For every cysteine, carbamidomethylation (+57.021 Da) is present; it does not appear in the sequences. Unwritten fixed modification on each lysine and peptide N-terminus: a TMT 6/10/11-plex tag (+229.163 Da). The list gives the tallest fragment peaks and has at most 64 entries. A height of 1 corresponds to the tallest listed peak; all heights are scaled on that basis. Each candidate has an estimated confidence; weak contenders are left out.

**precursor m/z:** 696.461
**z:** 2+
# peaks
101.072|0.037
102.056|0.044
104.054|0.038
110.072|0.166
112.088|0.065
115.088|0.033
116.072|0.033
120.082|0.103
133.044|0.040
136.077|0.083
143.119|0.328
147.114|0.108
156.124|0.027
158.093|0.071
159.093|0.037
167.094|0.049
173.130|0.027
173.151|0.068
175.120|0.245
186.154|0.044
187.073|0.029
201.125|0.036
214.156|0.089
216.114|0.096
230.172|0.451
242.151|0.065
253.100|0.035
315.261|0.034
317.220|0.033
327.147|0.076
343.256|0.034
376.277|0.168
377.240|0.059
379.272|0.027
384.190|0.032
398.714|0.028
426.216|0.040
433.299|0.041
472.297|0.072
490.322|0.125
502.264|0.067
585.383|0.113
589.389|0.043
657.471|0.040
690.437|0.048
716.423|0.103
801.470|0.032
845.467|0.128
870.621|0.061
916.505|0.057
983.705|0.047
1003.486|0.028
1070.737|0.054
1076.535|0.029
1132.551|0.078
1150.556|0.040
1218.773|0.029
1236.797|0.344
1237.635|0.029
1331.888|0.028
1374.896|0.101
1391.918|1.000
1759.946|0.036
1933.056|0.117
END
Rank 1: KAVLLSFR [probable]
Mods: only the fixed ones | Calculated monoisotopic mass: 1390.9066 Da | Bond coverage: 4 of 7 | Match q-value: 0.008 | Protein match: 2,3,4,5-tetrahydropyridine-2,6-dicarboxylate N-succinyltransferase (dapD, Q0KA05) | Taxon: Cupriavidus necator | Neutral mass: 1390.907 Da
Interpreted peaks:
175.120  y1
870.621  b4
983.705  b5
1070.737  b6
158.093  y1-NH3
1391.918  parent
112.088  immonium R-NH3
120.082  immonium F
230.172  tag ion

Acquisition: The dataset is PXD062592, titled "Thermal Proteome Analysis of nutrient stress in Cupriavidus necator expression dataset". Taxon: Cupriavidus necator H16. Conditions of this sample: strain: H16; material: cells. Proteins were subjected to digestion with trypsin. The data come from Q Exactive. Multiply charged fragments may be listed at their singly charged m/z, since the data were charge-deconvoluted.